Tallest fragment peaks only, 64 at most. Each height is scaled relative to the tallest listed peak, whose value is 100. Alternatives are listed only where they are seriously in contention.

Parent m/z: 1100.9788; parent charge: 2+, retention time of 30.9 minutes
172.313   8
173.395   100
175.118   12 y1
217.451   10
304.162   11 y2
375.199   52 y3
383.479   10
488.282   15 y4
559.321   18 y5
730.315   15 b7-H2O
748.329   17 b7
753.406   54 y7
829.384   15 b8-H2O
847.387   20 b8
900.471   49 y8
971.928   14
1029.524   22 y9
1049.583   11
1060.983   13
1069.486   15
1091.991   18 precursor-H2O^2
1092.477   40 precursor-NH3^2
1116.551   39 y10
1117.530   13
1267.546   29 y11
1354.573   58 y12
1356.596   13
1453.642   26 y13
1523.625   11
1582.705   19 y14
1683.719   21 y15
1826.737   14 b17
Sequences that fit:
#1 LM(+15.99)EGATEVSC(+47.98)SEFGHAIAER, probable, 90%
Modifications: oxidation on M2 and trioxidation on C10
Formula: C89H141N25O36S2
Calculated mass: 2199.9412 Da
Mass error: +0.8 ppm
Bond coverage: 14 of 19
Source protein: Isocitrate dehydrogenase [NADP] (icd2, A0A0D8FUQ2)
Organism: Ferrimicrobium acidiphilum

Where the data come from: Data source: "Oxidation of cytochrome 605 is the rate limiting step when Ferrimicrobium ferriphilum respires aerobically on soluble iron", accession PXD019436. The analysed material came from Ferrimicrobium acidiphilum DSM 19497. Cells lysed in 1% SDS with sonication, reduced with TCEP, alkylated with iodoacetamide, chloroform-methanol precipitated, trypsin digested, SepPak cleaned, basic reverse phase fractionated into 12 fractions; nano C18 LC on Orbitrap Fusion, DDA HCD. Sample details: run type: fraction series; strain: DSM 19497; material: cells; fraction: basic reverse phase fraction 04. The protein sample was treated with trypsin for digestion. Fragmentation by HCD; spectra measured on Orbitrap Fusion.